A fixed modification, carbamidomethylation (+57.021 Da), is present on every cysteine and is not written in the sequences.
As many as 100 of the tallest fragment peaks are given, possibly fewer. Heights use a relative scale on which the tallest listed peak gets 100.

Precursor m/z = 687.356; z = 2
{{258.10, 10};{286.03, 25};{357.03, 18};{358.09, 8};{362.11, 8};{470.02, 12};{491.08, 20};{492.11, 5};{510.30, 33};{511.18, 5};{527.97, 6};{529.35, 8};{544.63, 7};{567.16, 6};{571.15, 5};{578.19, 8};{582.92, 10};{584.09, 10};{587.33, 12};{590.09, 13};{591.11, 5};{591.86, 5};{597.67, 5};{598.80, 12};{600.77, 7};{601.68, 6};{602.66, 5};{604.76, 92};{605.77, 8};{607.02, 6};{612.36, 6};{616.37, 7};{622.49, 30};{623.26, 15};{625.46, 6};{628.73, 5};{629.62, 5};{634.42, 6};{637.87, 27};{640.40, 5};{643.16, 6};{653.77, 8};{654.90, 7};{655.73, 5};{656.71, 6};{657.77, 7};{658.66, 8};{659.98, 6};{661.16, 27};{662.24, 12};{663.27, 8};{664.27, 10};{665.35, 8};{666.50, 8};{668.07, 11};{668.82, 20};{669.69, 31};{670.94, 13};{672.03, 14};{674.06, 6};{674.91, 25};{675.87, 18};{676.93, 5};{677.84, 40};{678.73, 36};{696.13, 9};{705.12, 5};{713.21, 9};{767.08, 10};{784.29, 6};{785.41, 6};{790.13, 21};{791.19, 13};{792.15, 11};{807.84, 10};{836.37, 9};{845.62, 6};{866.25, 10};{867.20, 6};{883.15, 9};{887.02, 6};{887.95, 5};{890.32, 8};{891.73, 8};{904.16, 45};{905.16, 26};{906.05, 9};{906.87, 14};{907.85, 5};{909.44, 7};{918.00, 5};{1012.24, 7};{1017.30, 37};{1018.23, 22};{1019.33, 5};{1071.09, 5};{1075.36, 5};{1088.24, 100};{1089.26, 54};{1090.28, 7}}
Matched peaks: b(2) at 286.03; b(3) at 357.03; y(4) at 362.11; b(4) at 470.02; y(5) at 491.08; y(5) 13C at 492.11; b(5)-NH3 at 567.16; b(5) at 584.09; y(6) at 590.09; y(6) 13C at 591.11; y(12)^2+ at 637.87; y(7)-H2O at 643.16; y(7) at 661.16; y(7) 13C at 662.24; b(6)-NH3 at 696.13; b(6) at 713.21; b(7)-NH3 at 767.08; b(7) at 784.29; y(8) at 790.13; y(8) 13C at 791.19; b(8)-NH3 at 866.25; b(8)-NH3 13C at 867.20; b(8) at 883.15; y(9) at 904.16; y(9) 13C at 905.16; b(9) at 1012.24; y(10) at 1017.30; y(10) 13C at 1018.23; y(11) at 1088.24; y(11) 13C at 1089.26
Top hit: VWALNEAVEGSAK (firm, 99%)
Molecular formula: C61H96N16O20; Theoretical neutral mass: 1372.6987 Da; Share of listed intensity explained: 43%; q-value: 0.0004; Source protein: PITH domain-containing protein (KP509_11G020900, A0A8T2TTH7); Organism: Ceratopteris richardii; Measured neutral mass: 1372.697 Da; Stretches of unproven order: G10-K13

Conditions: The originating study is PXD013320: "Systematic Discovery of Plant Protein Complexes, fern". Source organism: Ceratopteris richardii. The sample: run type: fraction series; material: frond extract; extract: native extract, size exclusion chromatography. Protease for the digest: trypsin. MS instrument: Orbitrap Fusion. Low-resolution MS/MS; allow 0.5 m/z on fragment masses.